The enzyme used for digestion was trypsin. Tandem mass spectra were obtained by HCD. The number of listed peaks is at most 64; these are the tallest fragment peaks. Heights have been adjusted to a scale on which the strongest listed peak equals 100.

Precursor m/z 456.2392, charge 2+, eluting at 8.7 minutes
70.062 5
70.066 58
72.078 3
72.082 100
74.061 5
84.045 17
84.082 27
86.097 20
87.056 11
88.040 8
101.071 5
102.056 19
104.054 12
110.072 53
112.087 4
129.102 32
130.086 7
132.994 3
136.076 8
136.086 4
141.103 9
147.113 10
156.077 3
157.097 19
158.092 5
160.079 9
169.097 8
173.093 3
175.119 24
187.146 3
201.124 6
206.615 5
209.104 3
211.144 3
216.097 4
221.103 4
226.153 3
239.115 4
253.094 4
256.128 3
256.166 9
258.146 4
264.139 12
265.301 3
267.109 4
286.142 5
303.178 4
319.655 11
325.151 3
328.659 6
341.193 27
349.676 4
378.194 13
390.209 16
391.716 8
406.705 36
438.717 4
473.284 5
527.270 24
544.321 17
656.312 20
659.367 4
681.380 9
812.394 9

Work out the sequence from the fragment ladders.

Precursor neutral mass is 910.464 Da (m/z 456.2392, charge state 2+).

Series: y; read from: C-terminus; start: water plus a proton (19.018):
y1 175.119: +156.101 = R
y2 303.178: +128.059 = Q
y3 390.209: +87.031 = S
y4 527.270: +137.061 = H
y5 656.312: +129.042 = E
y(n) 812.394: +156.082 = tentatively R, or G + V, order unknown
The last y ion falls 99.08 short of MH+, which corresponds to V

With a proton (1.007) as the starting point, the b ladder from the N-terminus reads:
b(n) 157.097: +156.090 = tentatively R, or G + V, order unknown
b(n) 256.166: +99.069 = V

Joining the ladders at b 157.097 and y 812.394: 57.01 = G

Match = VGVEHSQR, mass (calc.) = 910.462 Da.

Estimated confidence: firm
Peak annotations:
- V immonium, 72.082
- E-18 immonium, 84.045
- Q immonium, 101.071
- E immonium, 102.056
- H immonium, 110.072
- R-17 immonium, 112.087
- a2, 129.102
- b2, 157.097
- y1-17, 158.092
- y1, 175.119
- SQ internal, 216.097
- EH-28 internal, 239.115
- b3, 256.166
- y4(2+), 264.139
- EH internal, 267.109
- GVE internal, 286.142
- y2, 303.178
- y5-18(2+), 319.655
- y5(2+), 328.659
- y6(2+), 378.194
- y3, 390.209
- y7(2+), 406.705
- y4, 527.270
- y5, 656.312
- y7, 812.394